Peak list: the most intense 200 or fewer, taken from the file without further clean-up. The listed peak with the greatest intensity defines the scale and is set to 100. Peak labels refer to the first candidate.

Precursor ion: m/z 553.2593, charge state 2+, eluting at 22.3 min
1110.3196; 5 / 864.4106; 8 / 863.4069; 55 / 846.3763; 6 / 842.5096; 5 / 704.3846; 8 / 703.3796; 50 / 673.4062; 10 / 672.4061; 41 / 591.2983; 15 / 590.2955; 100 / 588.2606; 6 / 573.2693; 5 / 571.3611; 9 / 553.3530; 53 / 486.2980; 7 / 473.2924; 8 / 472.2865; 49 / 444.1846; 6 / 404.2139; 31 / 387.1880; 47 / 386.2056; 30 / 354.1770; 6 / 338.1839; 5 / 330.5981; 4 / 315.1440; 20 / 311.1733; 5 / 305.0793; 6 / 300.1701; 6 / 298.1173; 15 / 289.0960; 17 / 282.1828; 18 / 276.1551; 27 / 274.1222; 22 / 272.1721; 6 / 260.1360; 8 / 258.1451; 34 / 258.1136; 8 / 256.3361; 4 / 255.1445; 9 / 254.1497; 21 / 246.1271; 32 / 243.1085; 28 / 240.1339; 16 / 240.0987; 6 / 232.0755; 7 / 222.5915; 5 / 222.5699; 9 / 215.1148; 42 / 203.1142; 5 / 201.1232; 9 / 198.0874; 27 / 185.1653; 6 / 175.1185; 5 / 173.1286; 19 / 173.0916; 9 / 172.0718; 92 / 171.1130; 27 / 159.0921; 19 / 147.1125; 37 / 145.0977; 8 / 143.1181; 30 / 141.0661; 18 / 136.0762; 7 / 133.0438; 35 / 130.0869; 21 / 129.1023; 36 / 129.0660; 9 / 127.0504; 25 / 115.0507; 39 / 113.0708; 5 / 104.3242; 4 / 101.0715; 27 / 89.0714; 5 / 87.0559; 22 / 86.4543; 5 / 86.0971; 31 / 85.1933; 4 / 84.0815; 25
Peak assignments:
147.1125 → y1 +K
276.1551 → y2 +E
404.2139 → y3 +Q
590.2955 → y4 +W
703.3796 → y5 +L
863.4069 → y6 +C[+57.0215]
115.0507 → b2 +GG
172.0718 → b3 +G
243.1085 → b4 +A
129.1023 → y1-H2O
130.0869 → y1-NH3
258.1451 → y2-H2O
386.2056 → y3-H2O
387.1880 → y3-NH3
573.2693 → y4-NH3
846.3763 → y6-NH3
87.0559 → a2
215.1148 → a4
129.0660 → GA internal
232.0755 → AC[+57.0215] internal
246.1271 → C[+57.0215]L-CO internal
274.1222 → C[+57.0215]L internal
289.0960 → GAC[+57.0215] internal
300.1701 → LW internal
315.1440 → WQ internal
444.1846 → WQE internal
588.2606 → C[+57.0215]LWQ internal
84.0815 → immonium K-NH3
86.0971 → immonium L/I
101.0715 → immonium Q
133.0438 → immonium C(cam)
159.0921 → immonium W
591.2983 → y4 13C
704.3846 → y5 13C
864.4106 → y6 13C
Putative peptide: GGGAC[+57.0215]LWQEK [very strong, 99%]
Modified residues: carbamidomethylation on C5; Formula: C47H72N14O15S; Explained intensity: 64%; Bond coverage: 8 of 9; Protein: Ribose-5-phosphate isomerase (SMACR_12866, A0A8S8ZPQ9); Residues: 219-228; Species: Sordaria macrospora; Residues the ladder does not order: none

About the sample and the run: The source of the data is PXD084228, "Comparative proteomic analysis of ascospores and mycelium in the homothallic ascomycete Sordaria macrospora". Species of origin: Sordaria macrospora. Sample details: genotype: wild type; medium: SWG medium. enzyme=trypsin. MS2 spectra: HCD, acquired on Q Exactive HF.